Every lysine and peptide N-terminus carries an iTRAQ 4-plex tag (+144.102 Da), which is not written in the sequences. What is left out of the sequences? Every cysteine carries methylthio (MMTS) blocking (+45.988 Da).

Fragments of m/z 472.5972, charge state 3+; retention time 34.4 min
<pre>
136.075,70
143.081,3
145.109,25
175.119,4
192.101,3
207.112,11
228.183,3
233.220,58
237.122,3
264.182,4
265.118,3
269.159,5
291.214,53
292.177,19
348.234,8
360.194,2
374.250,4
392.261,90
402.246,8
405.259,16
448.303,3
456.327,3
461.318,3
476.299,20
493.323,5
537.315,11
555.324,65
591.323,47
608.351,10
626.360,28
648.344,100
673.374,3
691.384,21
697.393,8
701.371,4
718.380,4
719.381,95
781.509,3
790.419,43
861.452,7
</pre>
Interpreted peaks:
- y1 +K, 291.214
- y2 +T, 392.261
- y3 +Y, 555.324
- y4 +A, 626.360
- y5 +A, 697.393
- b1 +F, 292.177
- b2 +L, 405.259
- b3 +A, 476.299
- b4 +D, 591.323
- b5 +G, 648.344
- b6 +A, 719.381
- b7 +A, 790.419
- b8 +A, 861.452
- y2-H2O, 374.250
- y3-H2O, 537.315
- y3-H2O²⁺, 269.159
- y4-H2O, 608.351
- b6-H2O, 701.371
- a1, 264.182
- a3, 448.303
- a6, 691.384
- AA internal, 143.081
- YT-CO internal, 237.122
- YT internal, 265.118
- imm(Y), 136.075
- tag ion, 145.109
Best candidate: FLADGAAAYTK
P(correct): 0.99
PTMs: only the fixed ones
Molecular formula: C60[13C]6H102N14[15N]2O18
Theoretical neutral mass: 1414.7700 Da
Precursor mass error: -0.2 ppm
Intensity explained: 87%
Backbone bonds with an ion: 10 of 10
Residues the ladder does not order: none

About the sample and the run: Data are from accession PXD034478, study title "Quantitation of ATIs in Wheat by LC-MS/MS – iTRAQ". The study covers Triticum aestivum and Triticum turgidum subsp. durum. Amylase/trypsin inhibitors (ATIs) were silenced in common wheat (Bobwhite, by RNAi) and durum wheat (Svevo, by CRISPR-Cas9 editing), and controls and silenced lines were compared by several LC-MS/MS quantitation approaches. In this iTRAQ dataset each durum or common wheat repetition combined the control cultivar (two channels) and one silenced line (two channels) in a 4-plex, fractionated into 12 high-pH fractions. Sample conditions: material: wholemeal flour (grain); extract: total extractable protein (50% 1-propanol, Tris-HCl, DTT), tryptic peptides; itraq mix: control cultivar (114, 116) and ATI-silenced line (115, 117). For digestion, trypsin was used. Instrument = Q Exactive HF.